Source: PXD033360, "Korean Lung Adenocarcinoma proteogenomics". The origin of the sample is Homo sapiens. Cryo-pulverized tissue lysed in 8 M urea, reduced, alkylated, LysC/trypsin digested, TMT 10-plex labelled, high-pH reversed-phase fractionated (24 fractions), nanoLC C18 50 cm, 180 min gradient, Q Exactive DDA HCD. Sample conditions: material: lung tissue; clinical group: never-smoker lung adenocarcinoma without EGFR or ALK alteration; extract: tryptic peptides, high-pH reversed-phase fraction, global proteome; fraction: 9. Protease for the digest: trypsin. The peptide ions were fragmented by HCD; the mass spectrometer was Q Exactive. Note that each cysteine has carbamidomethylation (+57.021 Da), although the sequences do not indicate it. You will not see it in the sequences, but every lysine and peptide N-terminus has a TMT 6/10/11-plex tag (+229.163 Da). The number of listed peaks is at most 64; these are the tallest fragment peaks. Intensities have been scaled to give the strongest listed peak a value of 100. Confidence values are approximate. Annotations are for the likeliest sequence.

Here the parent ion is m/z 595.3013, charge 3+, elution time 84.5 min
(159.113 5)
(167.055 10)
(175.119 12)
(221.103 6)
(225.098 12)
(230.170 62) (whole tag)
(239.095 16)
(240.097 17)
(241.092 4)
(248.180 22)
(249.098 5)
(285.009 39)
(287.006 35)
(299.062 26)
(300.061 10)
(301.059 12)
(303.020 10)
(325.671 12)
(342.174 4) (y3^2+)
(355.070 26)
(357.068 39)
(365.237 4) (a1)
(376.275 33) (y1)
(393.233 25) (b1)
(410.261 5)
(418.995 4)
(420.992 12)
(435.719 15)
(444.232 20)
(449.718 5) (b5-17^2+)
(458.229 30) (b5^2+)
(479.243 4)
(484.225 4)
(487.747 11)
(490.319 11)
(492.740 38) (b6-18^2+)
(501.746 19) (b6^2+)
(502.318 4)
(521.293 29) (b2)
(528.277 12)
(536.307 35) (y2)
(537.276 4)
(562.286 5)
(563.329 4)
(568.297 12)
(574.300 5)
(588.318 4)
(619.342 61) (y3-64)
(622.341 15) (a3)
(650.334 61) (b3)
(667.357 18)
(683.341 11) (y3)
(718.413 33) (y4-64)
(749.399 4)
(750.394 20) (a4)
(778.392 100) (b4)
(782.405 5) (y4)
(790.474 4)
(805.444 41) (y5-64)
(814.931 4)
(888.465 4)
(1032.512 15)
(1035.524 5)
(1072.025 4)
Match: YQEQHSVM(+15.99)CK, 99%
Precursor error: +1.2 ppm
Share of listed intensity explained: 55%
Bonds covered: 9 of 9
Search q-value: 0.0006
Source protein: Peroxisomal biogenesis factor 19 (PEX19, P40855)
Neutral mass: 1782.882 Da
Order taken from the database: none